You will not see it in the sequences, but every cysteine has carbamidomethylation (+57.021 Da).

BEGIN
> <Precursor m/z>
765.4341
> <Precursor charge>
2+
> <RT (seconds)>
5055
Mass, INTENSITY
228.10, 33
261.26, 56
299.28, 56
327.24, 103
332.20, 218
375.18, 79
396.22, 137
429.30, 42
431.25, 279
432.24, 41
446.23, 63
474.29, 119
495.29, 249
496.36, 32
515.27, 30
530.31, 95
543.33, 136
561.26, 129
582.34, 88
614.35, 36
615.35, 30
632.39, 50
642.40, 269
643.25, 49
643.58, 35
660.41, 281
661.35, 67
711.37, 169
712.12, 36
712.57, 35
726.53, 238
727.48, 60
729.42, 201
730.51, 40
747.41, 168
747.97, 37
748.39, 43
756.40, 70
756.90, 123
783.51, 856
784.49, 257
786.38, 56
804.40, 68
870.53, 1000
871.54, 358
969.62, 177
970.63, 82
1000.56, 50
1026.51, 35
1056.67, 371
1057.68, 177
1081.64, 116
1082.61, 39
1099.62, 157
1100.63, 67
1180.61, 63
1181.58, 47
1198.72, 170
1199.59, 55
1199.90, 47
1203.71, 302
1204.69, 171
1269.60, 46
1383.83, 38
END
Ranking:
1) VGAVFSVSGPVVVANK: firm
Modified residues: none; Chemical formula: C70H116N18O20; Theoretical neutral mass: 1528.8613 Da; Intensity explained: 85%; Backbone bonds with an ion: 12 of 15; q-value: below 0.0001; Source protein: H(+)-transporting two-sector ATPase (AB1Y20_014614, A0AB34IDL3); Measured neutral mass: 1528.854 Da; Residues whose order the peaks leave open: V1-A3, P10-V11
Assignments:
228.10 → b3
261.26 → y2
299.28 → a4
327.24 → b4
332.20 → y3
431.25 → y4
432.24 → y4 isotope
446.23 → a5
474.29 → b5
530.31 → y5
543.33 → b6-H2O
561.26 → b6
632.39 → a7
642.40 → b7-H2O
643.25 → b7-H2O isotope
660.41 → b7
661.35 → b7 isotope
726.53 → y7
727.48 → y7 isotope
729.42 → b8-H2O
730.51 → b8-H2O isotope
747.41 → b8
756.40 → precursor-H2O 2+
783.51 → y8
784.49 → y8 isotope
786.38 → b9-H2O
804.40 → b9
870.53 → y9
871.54 → y9 isotope
969.62 → y10
970.63 → y10 isotope
1000.56 → b11
1056.67 → y11
1057.68 → y11 isotope
1081.64 → b12-H2O
1082.61 → b12-H2O isotope
1099.62 → b12
1100.63 → b12 isotope
1180.61 → b13-H2O
1181.58 → b13-H2O isotope
1198.72 → b13
1199.59 → b13 isotope
1203.71 → y12
1204.69 → y12 isotope
1269.60 → b14
1383.83 → b15

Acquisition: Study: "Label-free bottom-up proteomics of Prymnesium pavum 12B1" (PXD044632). The biological source of the sample is Prymnesium parvum. The digestion used trypsin. Measured on Orbitrap Fusion (CID). Fragment masses are of low resolution, good to about 0.5 m/z.